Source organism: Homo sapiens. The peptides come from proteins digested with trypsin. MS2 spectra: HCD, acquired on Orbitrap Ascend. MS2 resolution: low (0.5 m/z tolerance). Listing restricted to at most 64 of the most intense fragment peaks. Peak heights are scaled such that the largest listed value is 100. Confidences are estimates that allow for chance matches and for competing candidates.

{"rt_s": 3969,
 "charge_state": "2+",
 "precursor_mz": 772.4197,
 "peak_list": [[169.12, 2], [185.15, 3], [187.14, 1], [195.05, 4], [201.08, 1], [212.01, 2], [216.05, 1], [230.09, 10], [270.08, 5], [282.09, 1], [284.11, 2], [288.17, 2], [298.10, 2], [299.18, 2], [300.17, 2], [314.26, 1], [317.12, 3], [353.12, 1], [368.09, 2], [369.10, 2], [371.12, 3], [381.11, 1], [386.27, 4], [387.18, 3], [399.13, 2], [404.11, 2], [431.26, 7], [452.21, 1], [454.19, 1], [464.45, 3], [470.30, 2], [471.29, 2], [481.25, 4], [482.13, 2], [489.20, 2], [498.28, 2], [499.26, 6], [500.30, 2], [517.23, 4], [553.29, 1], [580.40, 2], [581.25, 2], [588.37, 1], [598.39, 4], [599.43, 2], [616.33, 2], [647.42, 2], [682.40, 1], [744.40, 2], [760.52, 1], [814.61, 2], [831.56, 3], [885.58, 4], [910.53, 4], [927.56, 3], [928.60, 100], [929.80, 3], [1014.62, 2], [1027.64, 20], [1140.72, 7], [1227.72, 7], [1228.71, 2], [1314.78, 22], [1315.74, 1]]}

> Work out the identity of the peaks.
{"y1": 185.15, "y3": 431.26, "y7": 831.56, "y8": 928.60, "y9": 1027.64, "y10": 1140.72, "y11": 1227.72, "y12": 1314.78, "b2": 230.09, "b3": 317.12, "b5": 517.23, "b6": 616.33, "y8-18": 910.53, "b4-18": 386.27, "b5-18": 499.26, "b6-18": 598.39, "y11 M+1": 1228.71, "y12 M+1": 1315.74}

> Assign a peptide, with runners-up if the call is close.
1. TQSSLVPALTDFVR(+10)	99%

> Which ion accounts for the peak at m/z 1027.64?
m/z 1027.64 = y9; the last 9 residues (VPALTDFVR), charge 1+.

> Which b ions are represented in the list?
b2, b3, b5 and b6.

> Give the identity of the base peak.
m/z 928.60: y8, the last 8 residues (PALTDFVR), charge 1+.

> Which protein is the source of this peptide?
Protein CutA (CUTA, O60888), residues 125 to 138.